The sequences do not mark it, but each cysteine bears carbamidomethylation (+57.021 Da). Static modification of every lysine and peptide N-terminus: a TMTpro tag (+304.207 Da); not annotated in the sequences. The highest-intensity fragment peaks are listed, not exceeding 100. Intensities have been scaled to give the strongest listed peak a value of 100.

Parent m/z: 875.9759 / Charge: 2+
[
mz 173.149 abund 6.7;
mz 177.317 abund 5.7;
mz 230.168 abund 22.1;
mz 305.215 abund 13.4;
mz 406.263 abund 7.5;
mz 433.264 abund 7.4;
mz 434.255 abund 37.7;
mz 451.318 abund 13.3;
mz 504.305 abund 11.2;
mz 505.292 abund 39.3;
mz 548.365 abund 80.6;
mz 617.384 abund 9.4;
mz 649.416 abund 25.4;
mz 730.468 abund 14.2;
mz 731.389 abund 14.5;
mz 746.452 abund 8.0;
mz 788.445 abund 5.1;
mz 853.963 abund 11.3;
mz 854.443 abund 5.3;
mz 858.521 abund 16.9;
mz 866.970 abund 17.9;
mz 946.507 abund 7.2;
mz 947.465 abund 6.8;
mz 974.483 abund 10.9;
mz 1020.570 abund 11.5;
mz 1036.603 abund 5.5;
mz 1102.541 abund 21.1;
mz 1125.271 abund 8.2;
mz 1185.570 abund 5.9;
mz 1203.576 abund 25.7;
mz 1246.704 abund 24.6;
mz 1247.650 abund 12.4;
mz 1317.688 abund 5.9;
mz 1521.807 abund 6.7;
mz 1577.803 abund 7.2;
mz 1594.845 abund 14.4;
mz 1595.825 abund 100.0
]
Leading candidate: EAPEGWQTPK (very high, 99%)
Theoretical neutral mass: 1749.9547 Da | Share of listed intensity explained: 51% | Bonds covered: 7 of 9 | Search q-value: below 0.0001 | From protein: Small ribosomal subunit protein mS38 (AURKAIP1, Q9NWT8) | Residues: 184-193 | Species: Homo sapiens
Annotation:
548.365,y2
505.292,b2
434.255,b1
1203.576,b8
649.416,y3
1102.541,b7
866.970,p-18^2
731.389,b4
305.215,whole tag
451.318,y1
1020.570,y6
974.483,b6
406.263,a1
1185.570,b8-18
1317.688,y9

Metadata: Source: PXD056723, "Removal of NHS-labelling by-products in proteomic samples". Species in the dataset: Homo sapiens and Bos taurus. Peptides were produced with trypsin as the protease. Instrument and fragmentation method: Orbitrap Ascend, HCD.